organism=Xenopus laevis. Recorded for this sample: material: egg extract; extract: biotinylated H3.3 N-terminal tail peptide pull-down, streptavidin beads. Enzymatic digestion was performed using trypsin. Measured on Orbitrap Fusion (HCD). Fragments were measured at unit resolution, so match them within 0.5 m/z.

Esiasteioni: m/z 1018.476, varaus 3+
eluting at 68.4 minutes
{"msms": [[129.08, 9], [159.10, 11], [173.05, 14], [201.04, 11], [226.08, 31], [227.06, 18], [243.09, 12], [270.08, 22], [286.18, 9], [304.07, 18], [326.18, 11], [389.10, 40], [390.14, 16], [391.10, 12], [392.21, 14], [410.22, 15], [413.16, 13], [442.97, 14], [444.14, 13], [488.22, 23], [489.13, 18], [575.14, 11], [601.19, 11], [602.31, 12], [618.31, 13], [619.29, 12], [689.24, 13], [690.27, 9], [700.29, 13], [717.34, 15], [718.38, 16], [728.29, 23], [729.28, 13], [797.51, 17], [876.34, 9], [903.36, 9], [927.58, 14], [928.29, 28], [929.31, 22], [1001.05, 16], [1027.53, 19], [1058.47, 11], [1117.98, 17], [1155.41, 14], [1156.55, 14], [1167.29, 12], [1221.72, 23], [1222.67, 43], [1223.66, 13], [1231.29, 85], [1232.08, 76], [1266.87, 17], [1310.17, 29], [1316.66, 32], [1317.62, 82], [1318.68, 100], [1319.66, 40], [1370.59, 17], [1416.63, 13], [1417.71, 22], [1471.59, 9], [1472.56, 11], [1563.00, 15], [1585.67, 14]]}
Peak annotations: y3 = 413.16 | y5 = 728.29 | y7 = 928.29 | y8 = 1027.53 | y10 = 1155.41 | y13 = 1370.59 | y14 = 1471.59 | y15 = 1585.67 | y19++ = 1001.05 | y21++ = 1117.98 | y23++ = 1231.29 | y24++ = 1266.87 | y25++ = 1310.17 | b2 = 201.04 | y1-H2O = 129.08 | y18-H2O++ = 927.58 | b3-H2O = 270.08 | b6-H2O = 575.14 | a2 = 173.05 | imm W = 159.10 | y5 isotope = 729.28
Suggested sequence: LSSFSAPESFESQANTGGTGAVSIWEHEK
How sure: 99%
Formula: C133H197N35O48
Theoretical neutral mass: 3052.4050 Da
Neutral mass: 3052.406 Da
Residues the ladder does not order: L1-S2, S3-F4, P7-E8, S9-F10, E11-A14, G17-T19, G20-A21, S23-I24, W25-E26, H27-K29